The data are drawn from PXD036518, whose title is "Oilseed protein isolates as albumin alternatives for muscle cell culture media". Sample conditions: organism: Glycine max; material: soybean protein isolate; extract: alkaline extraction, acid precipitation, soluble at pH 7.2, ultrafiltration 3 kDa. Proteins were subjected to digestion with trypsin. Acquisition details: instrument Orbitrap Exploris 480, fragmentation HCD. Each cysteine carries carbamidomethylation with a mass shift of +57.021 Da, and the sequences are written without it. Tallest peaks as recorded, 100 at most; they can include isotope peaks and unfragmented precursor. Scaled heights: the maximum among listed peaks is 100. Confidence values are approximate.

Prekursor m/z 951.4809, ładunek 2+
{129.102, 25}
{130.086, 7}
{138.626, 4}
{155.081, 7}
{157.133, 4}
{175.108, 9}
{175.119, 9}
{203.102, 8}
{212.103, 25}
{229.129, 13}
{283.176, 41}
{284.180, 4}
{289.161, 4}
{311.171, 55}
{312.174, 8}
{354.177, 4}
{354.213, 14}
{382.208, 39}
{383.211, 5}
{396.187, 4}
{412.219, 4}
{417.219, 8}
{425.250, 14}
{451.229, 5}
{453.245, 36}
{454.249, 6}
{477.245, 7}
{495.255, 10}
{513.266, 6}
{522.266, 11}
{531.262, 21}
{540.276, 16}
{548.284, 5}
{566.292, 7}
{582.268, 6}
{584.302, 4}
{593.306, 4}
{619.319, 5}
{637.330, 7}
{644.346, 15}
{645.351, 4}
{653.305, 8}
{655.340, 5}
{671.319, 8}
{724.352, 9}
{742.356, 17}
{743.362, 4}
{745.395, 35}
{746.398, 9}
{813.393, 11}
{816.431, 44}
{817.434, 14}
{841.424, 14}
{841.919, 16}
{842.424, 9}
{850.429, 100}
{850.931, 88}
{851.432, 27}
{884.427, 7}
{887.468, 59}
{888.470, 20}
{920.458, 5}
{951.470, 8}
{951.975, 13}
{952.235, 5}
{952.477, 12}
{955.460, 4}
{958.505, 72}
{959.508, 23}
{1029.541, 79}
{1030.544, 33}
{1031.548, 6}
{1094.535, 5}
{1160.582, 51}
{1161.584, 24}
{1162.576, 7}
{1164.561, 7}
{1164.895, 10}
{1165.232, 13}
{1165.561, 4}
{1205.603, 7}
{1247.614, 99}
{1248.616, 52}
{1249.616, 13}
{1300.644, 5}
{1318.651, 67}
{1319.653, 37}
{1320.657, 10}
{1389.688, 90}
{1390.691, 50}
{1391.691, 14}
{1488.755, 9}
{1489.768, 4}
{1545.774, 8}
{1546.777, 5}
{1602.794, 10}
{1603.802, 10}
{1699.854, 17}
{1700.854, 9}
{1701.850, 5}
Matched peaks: y1 +R = 175.119 | y2 +N = 289.161 | y3 +Q = 417.219 | y4 +N = 531.262 | y5 +L = 644.346 | y6 +T = 745.395 | y7 +A = 816.431 | y8 +A = 887.468 | y9 +A = 958.505 | y10 +A = 1029.541 | y11 +M = 1160.582 | y12 +S = 1247.614 | y13 +A = 1318.651 | y14 +A = 1389.688 | y15 +V = 1488.755 | y16 +G = 1545.774 | y17 +G = 1602.794 | y18 +P = 1699.854 | y18(2+) = 850.429 | b2 +TT = 203.102 | b6 = 513.266 | b7 +A = 584.302 | b8 +A = 655.340 | y13-H2O = 1300.644 | y18-H2O(2+) = 841.424 | y18-NH3(2+) = 841.919 | b5-H2O = 396.187 | b6-H2O = 495.255 | b7-H2O = 566.292 | b8-H2O = 637.330 | a2 = 175.108 | PG internal = 155.081 | PGG internal = 212.103 | PGGV internal = 311.171 | PGGVA internal = 382.208 | PGGVAA internal = 453.245 | PGGV internal+i = 312.174 | PGGVA internal+i = 383.211 | PGGVAA internal+i = 454.249 | y5+i = 645.351 | y6+i = 746.398 | y7+i = 817.434 | y18-NH3(2+)+i = 842.424 | y18(2+)+i = 850.931 | y18(2+)+2i = 851.432 | y8+i = 888.470 | y9+i = 959.508 | y10+i = 1030.544 | y10+2i = 1031.548 | y11+i = 1161.584 | y12+i = 1248.616 | y12+2i = 1249.616 | y13+i = 1319.653 | y13+2i = 1320.657 | y14+i = 1390.691 | y14+2i = 1391.691 | y15+i = 1489.768 | y16+i = 1546.777 | y17+i = 1603.802 | y18+i = 1700.854 | y18+2i = 1701.850
Top candidate: TTPGGVAASMAAAATLNQNR (0.99)
Mods: none | Molecular formula: C77H132N26O28S | Theoretical neutral mass: 1900.9425 Da | Precursor mass error: +2.5 ppm | Intensity explained: 81% | Cleavages seen: 18 of 19 | Organism: Glycine max | Neutral mass: 1900.947 Da